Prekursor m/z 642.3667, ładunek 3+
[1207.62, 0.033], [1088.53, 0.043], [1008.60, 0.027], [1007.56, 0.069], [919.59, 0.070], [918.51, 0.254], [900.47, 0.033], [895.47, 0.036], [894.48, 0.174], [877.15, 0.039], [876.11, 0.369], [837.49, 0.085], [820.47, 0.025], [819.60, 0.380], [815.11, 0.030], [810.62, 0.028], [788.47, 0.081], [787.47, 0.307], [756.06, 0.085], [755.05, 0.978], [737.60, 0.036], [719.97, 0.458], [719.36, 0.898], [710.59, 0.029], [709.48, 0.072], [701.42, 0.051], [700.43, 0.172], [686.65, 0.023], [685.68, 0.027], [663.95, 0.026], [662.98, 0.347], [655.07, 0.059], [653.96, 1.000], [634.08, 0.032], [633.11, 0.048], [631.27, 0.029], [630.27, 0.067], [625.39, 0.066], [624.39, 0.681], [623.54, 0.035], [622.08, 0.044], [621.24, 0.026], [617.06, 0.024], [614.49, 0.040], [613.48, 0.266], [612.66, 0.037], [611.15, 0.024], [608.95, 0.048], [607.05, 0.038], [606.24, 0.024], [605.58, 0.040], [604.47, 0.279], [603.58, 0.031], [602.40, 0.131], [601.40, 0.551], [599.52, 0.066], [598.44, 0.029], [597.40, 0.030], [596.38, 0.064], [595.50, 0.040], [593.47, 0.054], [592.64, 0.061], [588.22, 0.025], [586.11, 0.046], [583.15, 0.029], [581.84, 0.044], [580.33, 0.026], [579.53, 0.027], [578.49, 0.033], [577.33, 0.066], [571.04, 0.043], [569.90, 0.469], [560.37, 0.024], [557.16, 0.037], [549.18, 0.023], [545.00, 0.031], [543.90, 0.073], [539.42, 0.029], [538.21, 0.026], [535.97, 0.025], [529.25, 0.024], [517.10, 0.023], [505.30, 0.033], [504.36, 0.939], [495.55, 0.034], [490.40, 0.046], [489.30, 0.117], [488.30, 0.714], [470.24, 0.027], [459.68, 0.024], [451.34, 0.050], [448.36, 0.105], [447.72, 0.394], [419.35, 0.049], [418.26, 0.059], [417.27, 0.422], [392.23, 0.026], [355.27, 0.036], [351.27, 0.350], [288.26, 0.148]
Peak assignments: y2 = 288.26, y3 = 417.27, y4 = 488.30, y5 = 601.40, y6 = 700.43, y7 = 787.47, y8 = 918.51, y10 = 1088.53, y11²⁺ = 608.95, b2 = 539.42, b3 = 596.38, b4 = 709.48, b5 = 837.49, b6 = 894.48, b7 = 1007.56, b7²⁺ = 504.36, b8²⁺ = 569.90, b9²⁺ = 613.48, b10²⁺ = 662.98, b11²⁺ = 719.36, b12²⁺ = 755.05, b13²⁺ = 819.60, b14²⁺ = 876.11, y4-H2O = 470.24, b9-H2O²⁺ = 604.47, b10-H2O²⁺ = 653.96, y3 13C = 418.26, y4 13C = 489.30, b3 13C = 597.40, y5 13C = 602.40, y6 13C = 701.42, b4 13C = 710.59, y7 13C = 788.47, b6 13C = 895.47, y8 13C = 919.59, b7 13C = 1008.60
Candidate peptides:
  [TMTpro]-YAGLQGLMSVLAEIR (0.99)
PTMs: a TMTpro tag on the N-terminus; Elemental formula: C80[13C]7H146N20[15N]2O24S; Calculated monoisotopic mass: 1924.0777 Da; Mass error: +0.3 ppm; Bonds covered: 13 of 14; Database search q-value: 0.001; Protein match: Glycogen debranching enzyme (AGL, P35573); Protein positions: 933-947; Protein's organism: Homo sapiens; Observed mass: 1924.078 Da; Order not fixed by the main ion series: Y1-A2

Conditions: The sample was taken from Homo sapiens. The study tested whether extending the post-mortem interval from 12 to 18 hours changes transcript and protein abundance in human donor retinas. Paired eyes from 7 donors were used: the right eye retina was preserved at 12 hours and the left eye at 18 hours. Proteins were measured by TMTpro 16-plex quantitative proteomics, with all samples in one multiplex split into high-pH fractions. Sample conditions: material: retina (macular punch inferior to fovea); mixed in multiplex: post-mortem interval 12 h and 18 h, 7 donors; fraction: high pH fraction 35% acetonitrile. Proteolysis: trypsin. The instrument in this experiment was Orbitrap Eclipse; ions were fragmented by CID. MS2 resolution: low (0.5 m/z tolerance).